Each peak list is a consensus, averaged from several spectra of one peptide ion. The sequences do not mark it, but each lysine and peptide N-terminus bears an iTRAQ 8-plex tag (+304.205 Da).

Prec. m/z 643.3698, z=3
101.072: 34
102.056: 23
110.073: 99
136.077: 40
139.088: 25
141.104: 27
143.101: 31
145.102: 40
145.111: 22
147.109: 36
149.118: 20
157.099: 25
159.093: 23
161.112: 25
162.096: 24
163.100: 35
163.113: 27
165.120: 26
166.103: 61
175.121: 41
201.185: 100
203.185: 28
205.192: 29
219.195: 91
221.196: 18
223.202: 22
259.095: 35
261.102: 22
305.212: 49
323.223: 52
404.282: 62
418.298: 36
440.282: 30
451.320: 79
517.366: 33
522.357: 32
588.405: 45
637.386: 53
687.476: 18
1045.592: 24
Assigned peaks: 451.32 is y1 | 404.28 is b1 | 637.39 is y3 | 305.21 is tag ion | 588.41 is b3 | 101.07 is Q immonium | 517.37 is b2 | 522.36 is y2 | 1045.59 is b7 | 687.48 is b4
ID: VIAVDDQFVN(+0.98)AK [0.99]
Modified residues: deamidation on N10
Formula: C73[13C]14H142N20[15N]2O26
Bond coverage: 8 of 11
Order not shown by the fragments: D5-Q7, F8-V9

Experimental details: The sample material stems from Escherichia coli. The technique used to fragment the peptides was HCD.